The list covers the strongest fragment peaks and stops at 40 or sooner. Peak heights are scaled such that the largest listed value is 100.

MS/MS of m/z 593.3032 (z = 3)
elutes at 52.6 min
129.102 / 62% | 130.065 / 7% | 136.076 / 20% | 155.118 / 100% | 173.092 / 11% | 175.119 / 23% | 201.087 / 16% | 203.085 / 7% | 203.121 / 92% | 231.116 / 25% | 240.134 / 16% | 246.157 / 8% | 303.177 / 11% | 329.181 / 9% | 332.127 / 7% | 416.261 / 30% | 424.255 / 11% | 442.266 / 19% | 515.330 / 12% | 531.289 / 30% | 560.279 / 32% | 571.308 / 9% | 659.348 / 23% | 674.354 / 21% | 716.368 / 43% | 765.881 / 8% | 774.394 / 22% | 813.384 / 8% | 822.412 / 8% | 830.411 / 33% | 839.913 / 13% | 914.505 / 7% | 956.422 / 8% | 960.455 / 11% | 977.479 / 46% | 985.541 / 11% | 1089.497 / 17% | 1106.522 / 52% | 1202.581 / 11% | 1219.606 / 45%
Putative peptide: VMAEKLEFNGQDLQR 0.99
Modified residues: none; Chemical formula: C76H124N22O25S; Theoretical neutral mass: 1776.8829 Da; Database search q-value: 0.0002; Precursor neutral mass: 1776.888 Da
Identified fragments: 173.09 [internal AE-CO], 175.12 [y1], 201.09 [internal AE], 203.09 [internal MA], 203.12 [a2], 231.12 [b2], 303.18 [y2], 329.18 [internal AEK], 332.13 [internal MAE], 416.26 [y3], 442.27 [internal AEKL], 531.29 [y4], 560.28 [b10++], 659.35 [y5], 674.35 [y11++], 716.37 [y6], 765.88 [y13-NH3++], 774.39 [y13++], 813.38 [y7-NH3], 830.41 [y7], 839.91 [y14++], 960.46 [y8-NH3], 977.48 [y8], 1089.50 [y9-NH3], 1106.52 [y9], 1202.58 [y10-NH3], 1219.61 [y10]

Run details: enzyme=trypsin. Mass spectrometer: Q Exactive HF. Fragmentation method: HCD.